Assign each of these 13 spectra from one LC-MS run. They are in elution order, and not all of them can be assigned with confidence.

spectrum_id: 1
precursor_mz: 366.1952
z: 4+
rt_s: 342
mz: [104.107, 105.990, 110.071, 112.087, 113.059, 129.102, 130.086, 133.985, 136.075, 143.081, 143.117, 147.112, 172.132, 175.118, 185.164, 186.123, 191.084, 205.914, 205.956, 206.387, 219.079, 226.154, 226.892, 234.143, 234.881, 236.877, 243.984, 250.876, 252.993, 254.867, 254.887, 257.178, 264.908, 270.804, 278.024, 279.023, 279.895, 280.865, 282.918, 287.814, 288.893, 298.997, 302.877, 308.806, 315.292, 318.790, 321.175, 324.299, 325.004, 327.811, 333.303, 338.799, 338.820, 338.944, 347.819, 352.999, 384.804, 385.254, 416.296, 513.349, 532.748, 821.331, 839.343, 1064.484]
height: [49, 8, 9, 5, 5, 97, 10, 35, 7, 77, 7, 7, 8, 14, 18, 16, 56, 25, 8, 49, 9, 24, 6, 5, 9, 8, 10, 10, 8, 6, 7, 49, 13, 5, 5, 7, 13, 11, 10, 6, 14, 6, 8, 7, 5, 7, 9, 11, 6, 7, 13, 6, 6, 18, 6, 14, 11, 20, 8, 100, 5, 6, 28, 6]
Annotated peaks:
147.112: y1
234.143: y2
321.175: y3
839.343: y7
1064.484: y9
532.748: y9^2
129.102: y1-H2O
130.086: y1-NH3
821.331: y7-H2O
185.164: a2
Possible identities:
  VLGKPKPEEM(+31.99)SSK 0.40

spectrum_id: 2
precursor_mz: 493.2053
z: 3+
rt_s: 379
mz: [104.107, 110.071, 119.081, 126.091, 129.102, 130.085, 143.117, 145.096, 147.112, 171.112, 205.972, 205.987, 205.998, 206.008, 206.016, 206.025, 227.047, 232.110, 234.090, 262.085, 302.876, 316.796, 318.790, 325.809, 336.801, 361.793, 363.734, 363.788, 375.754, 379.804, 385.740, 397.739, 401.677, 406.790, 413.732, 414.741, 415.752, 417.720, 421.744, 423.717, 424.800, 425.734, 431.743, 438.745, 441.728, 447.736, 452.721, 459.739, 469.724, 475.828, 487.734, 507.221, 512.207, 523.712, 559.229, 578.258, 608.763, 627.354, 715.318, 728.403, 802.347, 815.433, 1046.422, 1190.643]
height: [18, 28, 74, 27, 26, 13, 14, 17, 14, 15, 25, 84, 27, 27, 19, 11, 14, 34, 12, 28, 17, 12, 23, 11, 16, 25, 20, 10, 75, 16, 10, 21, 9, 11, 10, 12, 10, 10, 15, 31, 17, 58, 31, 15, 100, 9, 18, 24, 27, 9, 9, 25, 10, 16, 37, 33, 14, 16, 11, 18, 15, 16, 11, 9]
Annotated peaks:
147.112: y1
507.221: y4
578.258: y5
715.318: y6
802.347: y7
401.677: y7^2
1046.422: y9
523.712: y9^2
559.229: y10^2
608.763: y11^2
262.085: b2
129.102: y1-H2O
130.085: y1-NH3
234.090: a2
110.071: imm H
Possible identities:
  TC(+57.02)VADESHAGC(+57.02)E(+14.02)K 0.90
Modifications: carbamidomethylation on C2, carbamidomethylation on C11 and methylation on E12; Molecular formula: C57H92N18O24S2; Residues the ladder does not order: T1-C2, D5-E6, G10-E12

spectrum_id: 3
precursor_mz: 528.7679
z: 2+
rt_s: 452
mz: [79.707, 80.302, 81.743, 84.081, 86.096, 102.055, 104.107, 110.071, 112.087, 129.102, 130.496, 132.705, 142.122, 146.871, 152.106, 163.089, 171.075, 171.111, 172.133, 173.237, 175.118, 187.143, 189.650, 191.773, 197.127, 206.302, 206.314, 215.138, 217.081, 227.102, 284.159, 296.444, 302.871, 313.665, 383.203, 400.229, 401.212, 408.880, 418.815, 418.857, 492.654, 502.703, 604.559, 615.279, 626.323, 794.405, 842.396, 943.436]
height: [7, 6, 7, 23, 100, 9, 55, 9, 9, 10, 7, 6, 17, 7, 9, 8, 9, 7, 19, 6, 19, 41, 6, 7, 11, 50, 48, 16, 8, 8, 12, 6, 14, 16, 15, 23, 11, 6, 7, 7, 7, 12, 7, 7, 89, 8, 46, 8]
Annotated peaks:
175.118: y1
400.229: y3
626.323: y5
313.665: y5^2
842.396: y7
943.436: y8
215.138: b2
383.203: y3-NH3
197.127: b2-H2O
284.159: b3-H2O
187.143: a2
217.081: internal SE
227.102: internal EP
86.096: imm L/I
102.055: imm E
112.087: imm R-NH3
Possible identities:
  LTSEPQ(+0.98)PQR 0.90
  LTSEPQPQ(+0.98)R 0.05
Modifications: deamidation on Q6; Molecular formula: C44H73N13O17; Residues the ladder does not order: S3-E4, P5-Q6, P7-Q8

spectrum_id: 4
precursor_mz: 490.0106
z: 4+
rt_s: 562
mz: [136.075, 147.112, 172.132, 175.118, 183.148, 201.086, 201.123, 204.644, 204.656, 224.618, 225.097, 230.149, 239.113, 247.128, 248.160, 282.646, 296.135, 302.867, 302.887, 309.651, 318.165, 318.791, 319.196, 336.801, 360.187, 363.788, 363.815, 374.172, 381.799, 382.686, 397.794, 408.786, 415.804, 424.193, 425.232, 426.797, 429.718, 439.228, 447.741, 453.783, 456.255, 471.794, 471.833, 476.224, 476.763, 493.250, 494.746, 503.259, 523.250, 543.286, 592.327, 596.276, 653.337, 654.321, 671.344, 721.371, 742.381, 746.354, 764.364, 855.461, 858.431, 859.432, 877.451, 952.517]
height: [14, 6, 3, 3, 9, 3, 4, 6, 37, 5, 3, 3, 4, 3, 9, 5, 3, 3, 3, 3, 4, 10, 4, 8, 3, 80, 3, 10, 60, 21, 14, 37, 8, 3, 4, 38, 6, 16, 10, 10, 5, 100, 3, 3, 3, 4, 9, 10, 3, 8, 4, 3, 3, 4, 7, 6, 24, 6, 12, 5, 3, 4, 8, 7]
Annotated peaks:
147.112: y1
248.160: y2
319.196: y3
456.255: y4
543.286: y5
671.344: y6
742.381: y7
855.461: y8
952.517: y9
476.763: y9^2
493.250: b4
247.128: b4^2
282.646: b5^2
318.165: b6^2
764.364: b7
382.686: b7^2
877.451: b8
439.228: b8^2
503.259: b9^2
230.149: y2-H2O
653.337: y6-H2O
654.321: y6-NH3
476.224: b4-NH3
309.651: b6-NH3^2
746.354: b7-H2O
374.172: b7-NH3^2
859.432: b8-H2O
494.746: b9-NH3^2
296.135: internal SHA
424.193: internal AQSH
Possible identities:
  (+42.01)-KGQHAAEIQPLAQSHATK 0.80

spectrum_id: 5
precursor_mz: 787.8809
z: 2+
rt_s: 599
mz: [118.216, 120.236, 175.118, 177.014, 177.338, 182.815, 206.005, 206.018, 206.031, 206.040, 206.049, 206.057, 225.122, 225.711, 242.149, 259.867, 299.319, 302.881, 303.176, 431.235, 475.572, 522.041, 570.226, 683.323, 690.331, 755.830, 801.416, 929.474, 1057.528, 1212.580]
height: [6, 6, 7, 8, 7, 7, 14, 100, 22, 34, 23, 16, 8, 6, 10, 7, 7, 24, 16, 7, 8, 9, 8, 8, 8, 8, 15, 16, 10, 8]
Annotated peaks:
175.118: y1
303.176: y2
431.235: y3
801.416: y6
929.474: y7
1057.528: y8
242.149: b2
225.122: b2-NH3
Possible identities:
  LQM(+15.99)EQQQ(+0.98)QLQQR 0.50
  LQM(+15.99)EQQQQ(+0.98)LQQR 0.40
  LQM(+15.99)EQQQQLQ(+0.98)QR 0.05

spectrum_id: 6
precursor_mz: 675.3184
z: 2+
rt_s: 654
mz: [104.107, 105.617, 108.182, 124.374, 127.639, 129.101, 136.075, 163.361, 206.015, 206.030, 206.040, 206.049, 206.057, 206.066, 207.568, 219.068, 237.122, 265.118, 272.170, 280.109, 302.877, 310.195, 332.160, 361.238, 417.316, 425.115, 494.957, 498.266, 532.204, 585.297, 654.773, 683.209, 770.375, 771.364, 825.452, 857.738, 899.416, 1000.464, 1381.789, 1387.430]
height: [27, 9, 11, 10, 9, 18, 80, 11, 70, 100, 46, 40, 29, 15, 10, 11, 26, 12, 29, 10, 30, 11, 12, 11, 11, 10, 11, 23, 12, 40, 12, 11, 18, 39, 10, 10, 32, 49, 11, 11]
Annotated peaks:
272.170: y2
498.266: y4
585.297: y5
771.364: y7
899.416: y8
1000.464: y9
332.160: b3-H2O
136.075: imm Y
Possible identities:
  VSYTQGQ(+0.98)SPEPR 0.55
  VSYTQ(+0.98)GQSPEPR 0.40

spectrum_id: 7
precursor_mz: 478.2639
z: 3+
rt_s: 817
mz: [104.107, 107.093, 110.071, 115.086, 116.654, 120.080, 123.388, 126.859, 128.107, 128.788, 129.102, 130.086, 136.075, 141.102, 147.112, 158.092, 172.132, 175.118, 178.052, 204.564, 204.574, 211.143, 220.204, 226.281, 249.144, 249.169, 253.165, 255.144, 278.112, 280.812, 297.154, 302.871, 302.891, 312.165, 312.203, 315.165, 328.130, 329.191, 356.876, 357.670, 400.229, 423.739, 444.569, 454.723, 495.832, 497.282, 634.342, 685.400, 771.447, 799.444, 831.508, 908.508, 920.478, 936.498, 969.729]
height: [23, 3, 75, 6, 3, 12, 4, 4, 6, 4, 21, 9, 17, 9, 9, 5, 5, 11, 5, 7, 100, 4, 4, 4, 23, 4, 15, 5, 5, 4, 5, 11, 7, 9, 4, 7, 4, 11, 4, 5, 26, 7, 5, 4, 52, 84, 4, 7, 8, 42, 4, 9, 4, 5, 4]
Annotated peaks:
175.118: y1
329.191: y3
400.229: y4
497.282: y5
249.144: y5^2
634.342: y6
312.203: b2
685.400: b5
799.444: b6
936.498: b7
158.092: y1-NH3
255.144: y2-NH3
312.165: y3-NH3
128.107: a1
771.447: a6
908.508: a7
211.143: internal PL
278.112: internal YN
110.071: imm H
136.075: imm Y
Possible identities:
  (+42.01)-LRPLYNHPAGPR 0.60

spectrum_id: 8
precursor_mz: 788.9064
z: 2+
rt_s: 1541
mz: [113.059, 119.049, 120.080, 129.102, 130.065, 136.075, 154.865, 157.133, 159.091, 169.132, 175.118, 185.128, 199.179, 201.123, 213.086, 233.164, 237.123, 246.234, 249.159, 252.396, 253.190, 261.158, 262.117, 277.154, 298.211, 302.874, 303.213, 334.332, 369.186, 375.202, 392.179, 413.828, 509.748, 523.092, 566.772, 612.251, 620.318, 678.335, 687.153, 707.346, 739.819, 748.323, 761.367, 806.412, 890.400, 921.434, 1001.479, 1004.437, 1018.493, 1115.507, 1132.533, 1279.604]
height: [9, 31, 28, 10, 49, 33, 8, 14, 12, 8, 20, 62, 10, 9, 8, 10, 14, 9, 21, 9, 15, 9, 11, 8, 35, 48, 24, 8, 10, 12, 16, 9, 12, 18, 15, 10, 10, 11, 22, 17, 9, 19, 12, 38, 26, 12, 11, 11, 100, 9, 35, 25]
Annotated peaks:
303.213: y2
620.318: y4
707.346: y5
806.412: y6
921.434: y7
1018.493: y8
509.748: y8^2
1132.533: y9
566.772: y9^2
1279.604: y10
185.128: b2
298.211: b3
129.102: y1-H2O
1115.507: y9-NH3
157.133: a2
213.086: internal PD
233.164: internal LF-CO
261.158: internal LF
262.117: internal FN
375.202: internal LFN
120.080: imm F
159.091: imm W
Possible identities:
  LALFNPDVSW(+15.99)DRK 0.75

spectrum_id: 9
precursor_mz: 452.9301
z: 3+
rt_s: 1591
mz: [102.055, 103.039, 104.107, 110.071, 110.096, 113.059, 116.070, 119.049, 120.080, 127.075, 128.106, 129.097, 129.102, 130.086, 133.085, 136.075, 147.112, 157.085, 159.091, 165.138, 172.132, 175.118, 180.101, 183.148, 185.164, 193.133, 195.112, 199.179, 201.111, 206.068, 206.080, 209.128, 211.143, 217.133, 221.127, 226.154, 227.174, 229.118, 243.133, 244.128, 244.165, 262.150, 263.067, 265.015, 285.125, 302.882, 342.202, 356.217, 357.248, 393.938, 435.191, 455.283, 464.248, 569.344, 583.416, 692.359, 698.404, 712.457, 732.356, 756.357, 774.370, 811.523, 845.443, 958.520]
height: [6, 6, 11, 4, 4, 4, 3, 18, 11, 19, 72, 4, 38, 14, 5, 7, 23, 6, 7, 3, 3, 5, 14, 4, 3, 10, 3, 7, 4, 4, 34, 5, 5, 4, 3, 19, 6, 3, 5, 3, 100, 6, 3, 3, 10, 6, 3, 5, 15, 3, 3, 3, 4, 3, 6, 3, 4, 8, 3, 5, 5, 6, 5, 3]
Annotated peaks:
147.112: y1
244.165: y2
357.248: y3
583.416: y5
712.457: y6
811.523: y7
774.370: b6
129.102: y1-H2O
130.086: y1-NH3
226.154: y2-H2O
285.125: b2-H2O
756.357: b6-H2O
128.106: a1
183.148: internal LP-CO
199.179: internal LL-CO
211.143: internal LP
227.174: internal LL
229.118: internal VE
243.133: internal EL
244.128: internal DK
263.067: internal M(+15.99)D
342.202: internal VEL
356.217: internal ELL
455.283: internal VELL
102.055: imm E
Possible identities:
  (+42.01)-LM(+15.99)DKVELLLPK 0.90
Modifications: acetylation on the N-terminus and oxidation on M2; Molecular formula: C62H109N13O18S; Residues the ladder does not order: L1-K4

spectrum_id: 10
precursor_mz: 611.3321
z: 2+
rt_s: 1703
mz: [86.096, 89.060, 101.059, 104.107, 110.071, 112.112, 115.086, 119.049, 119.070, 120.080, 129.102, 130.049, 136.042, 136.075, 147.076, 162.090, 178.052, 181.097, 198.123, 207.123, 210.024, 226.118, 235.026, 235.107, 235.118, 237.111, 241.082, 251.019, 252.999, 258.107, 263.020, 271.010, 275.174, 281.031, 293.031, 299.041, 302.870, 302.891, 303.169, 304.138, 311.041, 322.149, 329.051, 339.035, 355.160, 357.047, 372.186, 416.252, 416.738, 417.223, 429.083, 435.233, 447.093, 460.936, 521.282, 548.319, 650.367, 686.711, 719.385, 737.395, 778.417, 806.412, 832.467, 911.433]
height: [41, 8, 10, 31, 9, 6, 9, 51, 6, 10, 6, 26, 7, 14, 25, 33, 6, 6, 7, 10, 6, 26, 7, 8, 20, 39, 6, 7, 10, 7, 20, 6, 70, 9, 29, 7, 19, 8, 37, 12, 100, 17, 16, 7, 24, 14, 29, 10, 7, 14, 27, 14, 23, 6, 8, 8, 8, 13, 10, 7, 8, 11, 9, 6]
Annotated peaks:
147.076: y1
372.186: y3
806.412: y7
303.169: b2
416.252: b3
650.367: b5
737.395: b6
130.049: y1-NH3
258.107: y2-NH3
355.160: y3-NH3
719.385: b6-H2O
832.467: b7-H2O
416.738: b7-H2O^2
112.112: a1
275.174: a2
304.138: internal PHS-H2O
322.149: internal PHS
435.233: internal LPHS
86.096: imm L/I
110.071: imm H
136.075: imm Y
Possible identities:
  (+26.02)-IYLPHSLPQQ 0.85
Modifications: an acetaldehyde adduct on the N-terminus; Residues the ladder does not order: I1-Y2, P4-H5, P8-Q9

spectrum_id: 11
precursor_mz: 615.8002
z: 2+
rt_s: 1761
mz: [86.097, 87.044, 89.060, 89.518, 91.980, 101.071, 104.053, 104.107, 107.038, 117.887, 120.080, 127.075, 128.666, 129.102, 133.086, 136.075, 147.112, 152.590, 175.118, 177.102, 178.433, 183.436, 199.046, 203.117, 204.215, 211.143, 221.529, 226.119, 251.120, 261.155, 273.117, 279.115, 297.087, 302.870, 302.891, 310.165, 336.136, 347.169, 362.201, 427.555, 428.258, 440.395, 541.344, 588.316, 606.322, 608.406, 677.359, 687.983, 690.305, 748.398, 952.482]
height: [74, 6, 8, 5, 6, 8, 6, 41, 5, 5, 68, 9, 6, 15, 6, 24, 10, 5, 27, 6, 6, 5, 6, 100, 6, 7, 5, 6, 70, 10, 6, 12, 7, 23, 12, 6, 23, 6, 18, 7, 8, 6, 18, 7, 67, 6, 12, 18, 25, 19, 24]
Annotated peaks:
147.112: y1
261.155: y2
362.201: y3
606.322: y5
677.359: y6
748.398: y7
952.482: y9
279.115: b2
336.136: b3
129.102: y1-H2O
588.316: y5-H2O
251.120: a2
347.169: internal GFAA
104.053: imm M
120.080: imm F
Possible identities:
  FMGFAAPFTNK 0.99
Modifications: none; Molecular formula: C59H83N13O14S; Residues the ladder does not order: F1-M2, P7-F8

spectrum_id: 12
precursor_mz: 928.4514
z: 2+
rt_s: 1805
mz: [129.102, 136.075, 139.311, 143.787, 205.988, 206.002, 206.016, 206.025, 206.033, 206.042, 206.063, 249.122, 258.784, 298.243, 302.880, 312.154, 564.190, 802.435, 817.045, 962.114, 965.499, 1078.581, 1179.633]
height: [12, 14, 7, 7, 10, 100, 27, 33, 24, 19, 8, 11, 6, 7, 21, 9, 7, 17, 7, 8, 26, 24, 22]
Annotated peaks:
802.435: y7
965.499: y8
1078.581: y9
1179.633: y10
564.190: b5
249.122: a2
136.075: imm Y
Possible identities:
  FEDGDLTLYQSN(+0.98)AILR 0.45
  FEDGDLTLYQ(+0.98)SNAILR 0.40

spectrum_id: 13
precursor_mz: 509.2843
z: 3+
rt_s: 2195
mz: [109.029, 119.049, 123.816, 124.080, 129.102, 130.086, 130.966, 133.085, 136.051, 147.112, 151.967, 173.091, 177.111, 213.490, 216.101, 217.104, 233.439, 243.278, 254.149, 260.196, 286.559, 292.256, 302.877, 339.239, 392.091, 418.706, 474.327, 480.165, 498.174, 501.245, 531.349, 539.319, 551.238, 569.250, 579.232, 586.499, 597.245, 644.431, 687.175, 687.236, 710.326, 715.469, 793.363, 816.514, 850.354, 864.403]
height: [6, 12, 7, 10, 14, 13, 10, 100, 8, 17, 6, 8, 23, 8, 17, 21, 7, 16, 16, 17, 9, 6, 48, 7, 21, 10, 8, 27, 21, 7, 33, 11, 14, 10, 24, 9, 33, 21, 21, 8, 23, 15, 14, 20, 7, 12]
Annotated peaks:
147.112: y1
260.196: y2
474.327: y4
531.349: y5
644.431: y6
715.469: y7
816.514: y8
498.174: b4
597.245: b5
710.326: b6
129.102: y1-H2O
130.086: y1-NH3
480.165: b4-H2O
579.232: b5-H2O
793.363: b7-H2O
864.403: b8-H2O
569.250: a5
Possible identities:
  (+42.01)-HGC(+57.02)TVLTALGTILK 0.80

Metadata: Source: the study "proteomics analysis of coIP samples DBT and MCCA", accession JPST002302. The analysed material came from Mus musculus. Heart lysates in RIPA buffer immunoprecipitated with anti-DBT, anti-MCCA or IgG on protein G beads; tryptic peptides analysed label-free by nanoLC C18 on Q Exactive HF, positive ESI, data-dependent acquisition. The sample: genotype: wild type; treatment: anti-DBT antibody pull-down. Enzyme used for proteolysis: trypsin. Fragmentation was carried out by HCD.